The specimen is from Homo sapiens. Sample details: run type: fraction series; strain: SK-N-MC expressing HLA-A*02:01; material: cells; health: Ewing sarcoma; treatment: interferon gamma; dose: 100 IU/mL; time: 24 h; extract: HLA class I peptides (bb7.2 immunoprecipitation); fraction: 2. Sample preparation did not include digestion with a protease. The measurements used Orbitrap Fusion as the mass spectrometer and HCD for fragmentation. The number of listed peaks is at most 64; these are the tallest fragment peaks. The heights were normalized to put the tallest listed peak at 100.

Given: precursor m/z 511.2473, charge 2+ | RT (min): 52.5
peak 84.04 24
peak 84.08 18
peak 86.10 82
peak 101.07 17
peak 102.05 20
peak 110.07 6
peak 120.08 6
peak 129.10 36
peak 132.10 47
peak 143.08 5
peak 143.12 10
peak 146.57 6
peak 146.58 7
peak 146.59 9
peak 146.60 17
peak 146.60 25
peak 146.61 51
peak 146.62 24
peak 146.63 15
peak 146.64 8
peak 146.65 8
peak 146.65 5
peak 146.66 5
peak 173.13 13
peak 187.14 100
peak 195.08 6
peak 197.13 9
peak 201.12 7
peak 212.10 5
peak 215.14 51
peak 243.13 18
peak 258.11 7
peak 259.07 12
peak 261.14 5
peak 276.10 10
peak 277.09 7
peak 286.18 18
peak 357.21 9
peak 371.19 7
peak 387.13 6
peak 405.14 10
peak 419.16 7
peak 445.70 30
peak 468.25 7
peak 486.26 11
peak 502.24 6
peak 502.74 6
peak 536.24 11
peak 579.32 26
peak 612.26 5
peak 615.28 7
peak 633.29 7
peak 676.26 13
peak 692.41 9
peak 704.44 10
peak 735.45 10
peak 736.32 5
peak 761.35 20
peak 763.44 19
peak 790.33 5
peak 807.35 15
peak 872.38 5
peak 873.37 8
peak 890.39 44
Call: TLAAEM(ox)QEL
Posterior probability: 99%
Elemental formula: C42H72N10O17S
Calculated mass: 1020.4798 Da
Mass error: +0.3 ppm
Intensity explained: 61%
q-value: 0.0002
Neutral mass: 1020.480 Da
Order not shown by the fragments: T1-L2
Peaks accounted for: 84.04 [immonium E-H2O] | 86.10 [immonium L/I] | 101.07 [immonium Q] | 102.05 [immonium E] | 132.10 [y1] | 143.08 [AA internal] | 187.14 [a2] | 197.13 [b2-H2O] | 215.14 [b2] | 243.13 [y2-H2O] | 258.11 [QE internal] | 259.07 [EM(ox)-H2O internal] | 261.14 [y2] | 276.10 [M(ox)Q internal] | 277.09 [EM(ox) internal] | 286.18 [b3] | 357.21 [b4] | 371.19 [y3-H2O] | 387.13 [EM(ox)Q-H2O internal] | 405.14 [EM(ox)Q internal] | 419.16 [AAEM(ox) internal] | 468.25 [b5-H2O] | 486.26 [b5] | 502.24 [precursor-H2O++] | 502.74 [precursor-NH3++] | 536.24 [y4] | 615.28 [b6-H2O] | 633.29 [b6] | 736.32 [y6] | 761.35 [b7] | 790.33 [y7-NH3] | 807.35 [y7] | 872.38 [b8-H2O] | 873.37 [b8-NH3] | 890.39 [b8]